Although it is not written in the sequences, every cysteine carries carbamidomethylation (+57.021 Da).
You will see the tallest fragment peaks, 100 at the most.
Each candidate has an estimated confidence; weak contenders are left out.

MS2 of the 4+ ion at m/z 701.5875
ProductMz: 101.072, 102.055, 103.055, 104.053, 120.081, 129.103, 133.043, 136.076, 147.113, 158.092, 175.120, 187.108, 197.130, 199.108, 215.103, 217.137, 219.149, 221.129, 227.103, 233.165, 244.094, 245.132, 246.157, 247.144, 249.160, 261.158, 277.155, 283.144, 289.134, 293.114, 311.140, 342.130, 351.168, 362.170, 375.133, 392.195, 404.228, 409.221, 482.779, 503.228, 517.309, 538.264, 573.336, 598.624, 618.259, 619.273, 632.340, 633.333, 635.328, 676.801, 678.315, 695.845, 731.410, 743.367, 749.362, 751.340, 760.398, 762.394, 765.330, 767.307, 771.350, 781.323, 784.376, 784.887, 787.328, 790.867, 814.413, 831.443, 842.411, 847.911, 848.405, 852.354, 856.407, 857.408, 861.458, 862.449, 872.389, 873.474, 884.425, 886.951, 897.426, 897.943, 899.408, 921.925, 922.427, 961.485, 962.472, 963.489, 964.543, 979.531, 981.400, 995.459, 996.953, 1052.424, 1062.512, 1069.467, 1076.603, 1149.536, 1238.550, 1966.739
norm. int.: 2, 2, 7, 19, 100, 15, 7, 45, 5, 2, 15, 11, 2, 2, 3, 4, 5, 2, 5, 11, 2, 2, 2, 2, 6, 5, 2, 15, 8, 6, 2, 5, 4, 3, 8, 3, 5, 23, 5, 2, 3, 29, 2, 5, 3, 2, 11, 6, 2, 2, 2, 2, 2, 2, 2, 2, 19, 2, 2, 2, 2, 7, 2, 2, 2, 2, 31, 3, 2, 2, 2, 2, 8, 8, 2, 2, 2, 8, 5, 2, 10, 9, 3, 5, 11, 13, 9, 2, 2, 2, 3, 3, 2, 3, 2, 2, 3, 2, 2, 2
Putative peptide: DVCKN(+0.98)YAEAKDVFLGMFLYEYAR (almost certain, 99%)
Modified residues: deamidation on N5 | Molecular formula: C128H187N29O38S2 | Theoretical neutral mass: 2802.3033 Da | Bonds covered: 18 of 22 | Source protein: Albumin (ALB, P02768) | Residues: 338-360 | Order taken from the database: D1-V2, K10-F13
Interpreted peaks: 175.120 y1 | 246.157 y2 | 409.221 y3 | 538.264 y4 | 351.168 y5^2+ | 814.413 y6 | 961.485 y7 | 1149.536 y9 | 215.103 b2 | 375.133 b3 | 503.228 b4 | 618.259 b5 | 781.323 b6 | 852.354 b7 | 981.400 b8 | 1052.424 b9 | 771.350 b13^2+ | 856.407 b15^2+ | 921.925 b16^2+ | 995.459 b17^2+ | 158.092 y1-17 | 392.195 y3-17 | 187.108 a2 | 219.149 int VF-28 | 233.165 int FL-28 | 247.144 int VF | 249.160 int LY-28 | 261.158 int FL | 277.155 int LY | 289.134 int CK | 293.114 int YE | 362.170 int DVF | 102.055 imm E | 104.053 imm M | 120.081 imm F | 133.043 imm C(cam) | 136.076 imm Y

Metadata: Derived from Homo sapiens. Conditions of this sample: material: macrophage secretome; strain: primary macrophages; method: LC-MS/MS, Q Exactive. Protein cleavage by trypsin. Fragmentation: HCD.